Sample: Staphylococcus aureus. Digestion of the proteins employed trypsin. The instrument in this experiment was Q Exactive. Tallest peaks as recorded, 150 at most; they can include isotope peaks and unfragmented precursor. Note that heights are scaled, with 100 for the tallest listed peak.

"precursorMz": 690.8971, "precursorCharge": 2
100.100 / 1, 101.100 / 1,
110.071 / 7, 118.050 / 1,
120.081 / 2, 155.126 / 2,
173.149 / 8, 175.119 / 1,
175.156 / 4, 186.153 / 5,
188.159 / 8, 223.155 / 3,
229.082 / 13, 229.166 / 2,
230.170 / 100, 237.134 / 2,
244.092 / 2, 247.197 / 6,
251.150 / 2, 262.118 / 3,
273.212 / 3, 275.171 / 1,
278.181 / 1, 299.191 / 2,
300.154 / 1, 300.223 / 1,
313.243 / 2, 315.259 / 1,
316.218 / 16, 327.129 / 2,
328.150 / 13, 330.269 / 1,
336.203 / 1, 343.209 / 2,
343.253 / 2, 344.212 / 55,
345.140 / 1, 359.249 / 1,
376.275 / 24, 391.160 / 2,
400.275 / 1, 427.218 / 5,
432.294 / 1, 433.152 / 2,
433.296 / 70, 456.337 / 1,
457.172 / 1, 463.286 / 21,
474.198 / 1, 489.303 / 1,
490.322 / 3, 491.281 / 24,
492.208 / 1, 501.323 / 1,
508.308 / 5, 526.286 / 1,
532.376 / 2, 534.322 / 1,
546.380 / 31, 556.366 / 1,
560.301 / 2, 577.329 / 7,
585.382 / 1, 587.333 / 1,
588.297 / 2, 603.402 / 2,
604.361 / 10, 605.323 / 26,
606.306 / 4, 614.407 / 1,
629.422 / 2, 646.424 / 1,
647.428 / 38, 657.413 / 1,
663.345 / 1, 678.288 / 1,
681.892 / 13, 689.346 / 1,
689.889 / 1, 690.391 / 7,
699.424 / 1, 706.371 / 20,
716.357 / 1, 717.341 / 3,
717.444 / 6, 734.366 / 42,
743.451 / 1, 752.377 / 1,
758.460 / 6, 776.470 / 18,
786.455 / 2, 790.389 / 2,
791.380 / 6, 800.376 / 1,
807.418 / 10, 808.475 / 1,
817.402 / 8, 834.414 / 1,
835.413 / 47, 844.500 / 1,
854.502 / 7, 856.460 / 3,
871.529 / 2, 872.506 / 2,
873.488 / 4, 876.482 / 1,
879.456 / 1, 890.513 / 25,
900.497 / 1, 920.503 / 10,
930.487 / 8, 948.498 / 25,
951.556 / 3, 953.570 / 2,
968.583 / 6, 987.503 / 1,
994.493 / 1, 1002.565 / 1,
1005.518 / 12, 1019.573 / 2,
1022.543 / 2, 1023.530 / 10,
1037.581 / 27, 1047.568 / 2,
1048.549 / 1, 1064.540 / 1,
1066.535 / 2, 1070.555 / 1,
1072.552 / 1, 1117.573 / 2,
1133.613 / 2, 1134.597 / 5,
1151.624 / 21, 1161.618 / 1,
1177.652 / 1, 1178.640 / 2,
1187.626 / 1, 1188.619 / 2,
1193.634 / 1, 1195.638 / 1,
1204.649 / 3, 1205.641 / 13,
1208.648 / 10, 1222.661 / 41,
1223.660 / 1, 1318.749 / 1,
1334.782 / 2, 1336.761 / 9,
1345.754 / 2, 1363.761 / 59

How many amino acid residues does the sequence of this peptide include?
Length: 8 residues.

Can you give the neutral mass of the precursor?
1379.780 Da, from (m/z − 1.00728) × 2.

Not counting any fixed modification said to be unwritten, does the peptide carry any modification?
Yes, specifically a TMT 6/10/11-plex tag on the N-terminus and a TMT 6/10/11-plex tag on K8.

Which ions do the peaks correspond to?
[(376.275, "y1 +K[+229.1629]"), (433.296, "y2 +G"), (546.380, "y3 +I"), (647.428, "y4 +T"), (776.470, "y5 +E"), (890.513, "y6 +N"), (1037.581, "y7 +F"), (344.212, "b1 +[+229.1629]-N"), (491.281, "b2 +F"), (605.323, "b3 +N"), (734.366, "b4 +E"), (835.413, "b5 +T"), (948.498, "b6 +I"), (1005.518, "b7 +G"), (359.249, "y1-NH3"), (629.422, "y4-H2O"), (758.460, "y5-H2O"), (872.506, "y6-H2O"), (873.488, "y6-NH3"), (1019.573, "y7-H2O"), (588.297, "b3-NH3"), (716.357, "b4-H2O"), (717.341, "b4-NH3"), (817.402, "b5-H2O"), (930.487, "b6-H2O"), (987.503, "b7-H2O"), (316.218, "a1"), (463.286, "a2"), (577.329, "a3"), (706.371, "a4"), (807.418, "a5"), (920.503, "a6"), (681.892, "precursor-H2O(2+)"), (244.092, "int(NE)"), (262.118, "int(FN)"), (327.129, "int(NET-H2O)"), (345.140, "int(NET)"), (391.160, "int(FNE)"), (492.208, "int(FNET)"), (120.081, "imm. F"), (230.170, "whole tag")]

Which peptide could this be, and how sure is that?
[+229.1629]-NFNETIGK[+229.1629]
Probability correct: 99%

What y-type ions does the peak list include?
y1, y2, y3, y4, y5, y6 and y7.

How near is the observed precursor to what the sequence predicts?
We calculate m/z 690.8980, so the error is -1.3 ppm.

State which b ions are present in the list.
b1, b2, b3, b4, b5, b6 and b7.